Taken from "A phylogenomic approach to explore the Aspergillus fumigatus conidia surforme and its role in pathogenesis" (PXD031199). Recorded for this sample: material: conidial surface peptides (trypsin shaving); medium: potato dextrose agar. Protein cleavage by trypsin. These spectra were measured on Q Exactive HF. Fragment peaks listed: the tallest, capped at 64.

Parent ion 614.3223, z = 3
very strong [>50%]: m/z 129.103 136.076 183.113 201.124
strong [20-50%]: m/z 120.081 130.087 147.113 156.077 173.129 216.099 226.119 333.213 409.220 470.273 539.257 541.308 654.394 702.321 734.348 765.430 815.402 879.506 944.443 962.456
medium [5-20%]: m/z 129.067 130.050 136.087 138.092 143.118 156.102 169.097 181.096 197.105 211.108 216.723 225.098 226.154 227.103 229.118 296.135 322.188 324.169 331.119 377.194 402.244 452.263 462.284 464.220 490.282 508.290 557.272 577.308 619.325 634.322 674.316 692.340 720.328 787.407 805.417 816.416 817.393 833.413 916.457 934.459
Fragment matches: y1 (147.113), y3 (333.213), y4 (470.273), y5 (541.308), y6 (654.394), y8 (879.506), b2 (229.118), b5 (557.272), b6 (720.328), b7 (833.413), b8 (962.456), y1-H2O (129.103), y1-NH3 (130.087), y4-H2O (452.263), y7-NH3 (765.430), b2-H2O (211.108), b5-H2O (539.257), b6-H2O (702.321), b7-H2O (815.402), b8-H2O (944.443), a2 (201.124), a6 (692.340), a7 (805.417), a8 (934.459), int(HS-CO) (197.105), int(HS) (225.098), int(PQ) (226.119), int(EP) (227.103), int(AHS) (296.135), int(LAH) (322.188), int(HSV) (324.169), int(GRY) (377.194), int(LAHS) (409.220), imm. Y (136.076)
Peptide matches: {"EVDGRYIEPQLAHSVK": 0.99}
Modified residues: none
Formula: C81H129N23O26
Backbone bonds with an ion: 10 of 15
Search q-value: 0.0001
Precursor neutral mass: 1839.945 Da
Order not shown by the fragments: E1-V2, D3-R5, P9-Q10, S14-V15